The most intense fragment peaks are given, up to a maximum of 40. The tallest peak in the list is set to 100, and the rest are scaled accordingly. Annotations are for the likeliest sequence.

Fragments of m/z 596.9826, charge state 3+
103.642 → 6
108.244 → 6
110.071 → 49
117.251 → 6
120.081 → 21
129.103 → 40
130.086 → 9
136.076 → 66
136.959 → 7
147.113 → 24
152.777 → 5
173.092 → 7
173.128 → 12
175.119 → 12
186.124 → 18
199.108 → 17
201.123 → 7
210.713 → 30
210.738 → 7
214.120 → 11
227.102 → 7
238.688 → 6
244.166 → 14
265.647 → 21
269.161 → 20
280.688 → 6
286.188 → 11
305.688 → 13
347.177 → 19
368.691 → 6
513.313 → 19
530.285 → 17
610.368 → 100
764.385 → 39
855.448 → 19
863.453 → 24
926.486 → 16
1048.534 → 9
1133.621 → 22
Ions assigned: 610.368 is y(6); 136.076 is Y immonium; 110.071 is H immonium; 764.385 is b(7); 863.453 is b(8); 265.647 is b(5)^2; 269.161 is y(2)-17; 347.177 is b(6)^2; 513.313 is y(5); 855.448 is y(8); 530.285 is b(5); 926.486 is y(9); 305.688 is y(6)^2; 286.188 is y(2); 1048.534 is b(10)
Interpretation: HGVVHYAVANMPGAVPR[+14.0157] (75%)

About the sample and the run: Taxonomy: Bacillus subtilis subsp. subtilis str. 168. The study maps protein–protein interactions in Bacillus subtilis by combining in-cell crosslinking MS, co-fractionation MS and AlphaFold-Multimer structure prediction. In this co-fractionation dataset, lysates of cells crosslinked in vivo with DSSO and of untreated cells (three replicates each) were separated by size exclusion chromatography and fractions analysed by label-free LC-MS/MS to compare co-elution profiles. The sample: strain: 168. The digest was prepared with trypsin. What were the spectra measured on? Q Exactive.